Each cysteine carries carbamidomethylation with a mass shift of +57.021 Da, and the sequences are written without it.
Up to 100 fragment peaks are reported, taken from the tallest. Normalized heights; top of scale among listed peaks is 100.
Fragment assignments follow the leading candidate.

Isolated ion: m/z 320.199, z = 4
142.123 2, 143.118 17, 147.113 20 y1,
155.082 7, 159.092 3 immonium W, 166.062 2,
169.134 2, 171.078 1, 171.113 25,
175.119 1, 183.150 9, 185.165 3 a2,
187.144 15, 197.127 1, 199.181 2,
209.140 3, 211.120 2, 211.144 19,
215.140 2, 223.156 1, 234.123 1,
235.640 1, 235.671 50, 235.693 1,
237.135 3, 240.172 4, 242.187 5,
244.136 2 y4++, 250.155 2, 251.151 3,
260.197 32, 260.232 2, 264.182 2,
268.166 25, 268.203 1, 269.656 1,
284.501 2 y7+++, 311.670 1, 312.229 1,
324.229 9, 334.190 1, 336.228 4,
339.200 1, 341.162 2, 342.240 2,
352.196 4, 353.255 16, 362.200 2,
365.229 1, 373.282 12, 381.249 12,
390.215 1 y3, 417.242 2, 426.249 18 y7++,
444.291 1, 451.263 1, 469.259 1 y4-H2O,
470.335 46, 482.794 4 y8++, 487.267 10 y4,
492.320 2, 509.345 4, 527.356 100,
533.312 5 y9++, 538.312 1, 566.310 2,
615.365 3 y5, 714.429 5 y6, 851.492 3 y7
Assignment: VLTIHVKPGWK - high
Chemical formula: C62H100N16O13
Theoretical neutral mass: 1276.7656 Da
Share of listed intensity explained: 15%
Order not shown by the fragments: V1-L2, G9-W10

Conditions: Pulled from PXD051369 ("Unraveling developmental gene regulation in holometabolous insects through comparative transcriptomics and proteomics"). Sample source (organism): Bombyx mori. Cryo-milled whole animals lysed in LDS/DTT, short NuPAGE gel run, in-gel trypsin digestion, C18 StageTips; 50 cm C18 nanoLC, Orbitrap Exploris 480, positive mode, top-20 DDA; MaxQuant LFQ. Sample conditions: material: whole animal; time: pupa, day 3 post-pupation; stage: pupa. Protease: trypsin. Acquisition details: instrument Orbitrap Exploris 480, fragmentation HCD.